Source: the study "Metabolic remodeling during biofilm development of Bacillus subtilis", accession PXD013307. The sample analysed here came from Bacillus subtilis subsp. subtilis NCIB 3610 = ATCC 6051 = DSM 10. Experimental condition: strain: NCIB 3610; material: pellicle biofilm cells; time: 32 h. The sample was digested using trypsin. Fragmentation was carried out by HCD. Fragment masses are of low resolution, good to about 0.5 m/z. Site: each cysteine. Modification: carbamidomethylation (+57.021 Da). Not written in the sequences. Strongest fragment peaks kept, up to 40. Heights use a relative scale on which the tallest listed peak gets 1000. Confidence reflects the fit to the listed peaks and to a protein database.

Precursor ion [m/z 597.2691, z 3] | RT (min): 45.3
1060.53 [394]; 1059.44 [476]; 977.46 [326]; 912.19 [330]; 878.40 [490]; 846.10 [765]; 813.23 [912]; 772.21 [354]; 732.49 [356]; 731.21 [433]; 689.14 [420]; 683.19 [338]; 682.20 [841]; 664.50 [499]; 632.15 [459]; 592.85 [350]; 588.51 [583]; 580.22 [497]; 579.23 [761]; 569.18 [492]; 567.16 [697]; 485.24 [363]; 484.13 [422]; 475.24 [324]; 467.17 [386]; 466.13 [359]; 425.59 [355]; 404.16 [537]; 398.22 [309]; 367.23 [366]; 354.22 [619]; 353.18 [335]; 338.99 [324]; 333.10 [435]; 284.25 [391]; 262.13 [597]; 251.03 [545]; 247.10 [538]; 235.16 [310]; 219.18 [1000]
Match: VFTDHMFVMDYAADK
P(correct): 99%
Molecular formula: C81H116N18O24S2
Precursor mass error: +0.2 ppm
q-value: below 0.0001
From protein: Branched-chain-amino-acid aminotransferase 2 (ilvK, P39576)
Protein positions: 28-42
Peak annotations:
219.18: a2
247.10: b2
262.13: y2
333.10: y3
404.16: y4
567.16: y5
664.50: y11++
682.20: y6
683.19: y6 M+1
731.21: b6
772.21: y13++
813.23: y7
846.10: y14++
878.40: b7
977.46: b8
1059.44: y9
1060.53: y9 M+1